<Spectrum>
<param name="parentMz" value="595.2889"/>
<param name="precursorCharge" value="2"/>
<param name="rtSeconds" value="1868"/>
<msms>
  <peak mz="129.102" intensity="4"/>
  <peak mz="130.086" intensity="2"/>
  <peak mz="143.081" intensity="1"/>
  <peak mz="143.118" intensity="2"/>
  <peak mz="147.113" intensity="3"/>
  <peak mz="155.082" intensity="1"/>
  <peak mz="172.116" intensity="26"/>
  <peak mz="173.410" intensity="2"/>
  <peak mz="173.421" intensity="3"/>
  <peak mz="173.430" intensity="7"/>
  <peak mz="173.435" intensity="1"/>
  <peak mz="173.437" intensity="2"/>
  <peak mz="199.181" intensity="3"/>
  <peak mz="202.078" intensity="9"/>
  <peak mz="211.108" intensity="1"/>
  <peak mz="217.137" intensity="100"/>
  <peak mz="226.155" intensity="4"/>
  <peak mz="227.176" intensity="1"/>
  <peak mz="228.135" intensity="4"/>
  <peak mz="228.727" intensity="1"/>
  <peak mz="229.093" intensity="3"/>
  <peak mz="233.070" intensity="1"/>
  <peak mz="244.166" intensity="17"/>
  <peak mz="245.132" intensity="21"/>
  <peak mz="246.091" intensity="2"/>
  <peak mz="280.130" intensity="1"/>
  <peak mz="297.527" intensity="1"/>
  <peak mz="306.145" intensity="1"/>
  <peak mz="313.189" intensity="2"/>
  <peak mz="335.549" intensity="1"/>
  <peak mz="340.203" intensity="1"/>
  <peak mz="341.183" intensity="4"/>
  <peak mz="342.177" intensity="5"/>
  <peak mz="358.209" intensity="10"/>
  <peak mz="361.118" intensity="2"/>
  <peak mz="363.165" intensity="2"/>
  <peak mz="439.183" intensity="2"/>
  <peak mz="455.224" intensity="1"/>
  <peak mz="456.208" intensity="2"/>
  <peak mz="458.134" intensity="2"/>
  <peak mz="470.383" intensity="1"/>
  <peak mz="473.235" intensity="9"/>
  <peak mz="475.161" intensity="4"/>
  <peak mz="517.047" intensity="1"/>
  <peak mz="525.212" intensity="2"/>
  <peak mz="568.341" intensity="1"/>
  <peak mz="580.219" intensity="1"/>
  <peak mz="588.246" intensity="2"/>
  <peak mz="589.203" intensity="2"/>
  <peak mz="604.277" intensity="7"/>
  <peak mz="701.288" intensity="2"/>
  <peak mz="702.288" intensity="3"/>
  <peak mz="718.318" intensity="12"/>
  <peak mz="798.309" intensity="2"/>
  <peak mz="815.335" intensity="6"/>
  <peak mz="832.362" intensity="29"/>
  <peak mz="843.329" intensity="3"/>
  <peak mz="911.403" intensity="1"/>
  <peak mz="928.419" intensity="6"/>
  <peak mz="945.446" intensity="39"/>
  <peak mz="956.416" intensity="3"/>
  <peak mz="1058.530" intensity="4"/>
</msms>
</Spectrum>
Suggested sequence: MILNNMDNPK (confidence 99%)
Mods: none | Monoisotopic mass: 1188.5631 Da | Backbone bonds with an ion: 8 of 9 | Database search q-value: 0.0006 | Measured neutral mass: 1188.563 Da | Order taken from the database: L3-N4
Labelled peaks: y1-18 129.102 | y1-17 130.086 | y1 147.113 | int. IL-28 199.181 | a2 217.137 | y2-18 226.155 | int. IL 227.176 | int. LN 228.135 | int. NN 229.093 | y2 244.166 | b2 245.132 | int. NM 246.091 | b3-18 340.203 | y3-17 341.183 | int. LNN 342.177 | int. NMD 361.118 | y4-18 455.224 | y4-17 456.208 | y4 473.235 | int. NNMD 475.161 | y5 604.277 | y6-17 701.288 | y6 718.318 | b7-17 815.335 | b7 832.362 | y8 945.446 | y9 1058.530

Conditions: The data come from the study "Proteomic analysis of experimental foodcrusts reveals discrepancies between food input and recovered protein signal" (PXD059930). Protein cleavage by trypsin. The mass spectrometer used was Orbitrap Fusion, with HCD as the fragmentation method.